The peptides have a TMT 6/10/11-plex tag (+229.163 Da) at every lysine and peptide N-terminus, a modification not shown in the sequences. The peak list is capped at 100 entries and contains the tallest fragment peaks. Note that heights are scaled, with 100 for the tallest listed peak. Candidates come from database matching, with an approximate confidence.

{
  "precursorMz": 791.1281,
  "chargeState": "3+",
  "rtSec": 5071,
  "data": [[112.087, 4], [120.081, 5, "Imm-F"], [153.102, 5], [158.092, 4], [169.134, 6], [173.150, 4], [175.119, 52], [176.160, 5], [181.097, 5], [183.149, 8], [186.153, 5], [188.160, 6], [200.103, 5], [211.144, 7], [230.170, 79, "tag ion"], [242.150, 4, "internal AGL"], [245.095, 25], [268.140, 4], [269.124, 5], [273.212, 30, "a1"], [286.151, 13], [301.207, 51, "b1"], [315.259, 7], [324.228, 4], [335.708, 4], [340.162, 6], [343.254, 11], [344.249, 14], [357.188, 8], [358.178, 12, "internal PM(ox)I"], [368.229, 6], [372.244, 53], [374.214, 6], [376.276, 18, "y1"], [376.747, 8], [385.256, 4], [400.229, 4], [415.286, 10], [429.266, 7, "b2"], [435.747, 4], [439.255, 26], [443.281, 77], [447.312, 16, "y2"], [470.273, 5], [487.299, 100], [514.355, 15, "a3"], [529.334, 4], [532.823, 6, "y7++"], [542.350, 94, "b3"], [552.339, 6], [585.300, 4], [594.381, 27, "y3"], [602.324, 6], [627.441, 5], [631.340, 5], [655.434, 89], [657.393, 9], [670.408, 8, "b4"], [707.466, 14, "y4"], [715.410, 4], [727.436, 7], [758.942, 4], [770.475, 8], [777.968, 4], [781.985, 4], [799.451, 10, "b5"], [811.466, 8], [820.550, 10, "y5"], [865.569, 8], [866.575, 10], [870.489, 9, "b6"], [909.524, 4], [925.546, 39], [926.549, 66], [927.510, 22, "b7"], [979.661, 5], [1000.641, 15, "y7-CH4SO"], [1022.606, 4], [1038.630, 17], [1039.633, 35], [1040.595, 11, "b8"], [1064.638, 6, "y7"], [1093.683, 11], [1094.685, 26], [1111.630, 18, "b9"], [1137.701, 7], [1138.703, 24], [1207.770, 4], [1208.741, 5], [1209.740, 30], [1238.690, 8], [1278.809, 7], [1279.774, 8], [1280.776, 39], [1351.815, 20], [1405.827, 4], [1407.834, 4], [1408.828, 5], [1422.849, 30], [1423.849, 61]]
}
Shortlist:
- AQLQEAGLAPVPM(ox)IIFAK [almost certain, 99%]
Modifications: oxidation on M13 | Molecular formula: C104[13C]8H185N23[15N]2O28S | Calculated mass: 2370.3751 Da | Error: -5.3 ppm | Intensity explained: 29% | Bond coverage: 15 of 17 | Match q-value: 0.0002 | Protein match: Uroporphyrinogen decarboxylase (UROD, A0A3Q2I0X0) | Residues: 338-355 | Organism: Equus caballus | Measured neutral mass: 2370.362 Da | Order not shown by the fragments: P10-V11, P12-M13
Probably co-isolated: AAAVLPILDLAQR [z=2] - 175.119: y1 | 372.244: b2 | 374.214: y3 | 443.281: b3 | 487.299: y4 | 602.324: y5 | 655.434: b5 | 715.410: y6 | 865.569: b7 | 925.546: y8 | 1038.630: y9 | 1093.683: b9 | 1137.701: y10 | 1208.741: y11 | 1279.774: y12

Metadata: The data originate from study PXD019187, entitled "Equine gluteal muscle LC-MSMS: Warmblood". The material is from Equus caballus. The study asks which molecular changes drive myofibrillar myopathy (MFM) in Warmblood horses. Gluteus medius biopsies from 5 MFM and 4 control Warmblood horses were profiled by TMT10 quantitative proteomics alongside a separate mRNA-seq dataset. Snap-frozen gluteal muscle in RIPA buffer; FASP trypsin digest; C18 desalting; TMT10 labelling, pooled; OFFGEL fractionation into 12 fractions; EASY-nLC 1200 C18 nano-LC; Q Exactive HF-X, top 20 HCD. Conditions of this sample: strain: Warmblood; material: gluteus medius muscle; mixed groups: myofibrillar myopathy and control horses in one TMT10 set; extract: RIPA buffer protein extract, tryptic peptides. Cleaved with trypsin.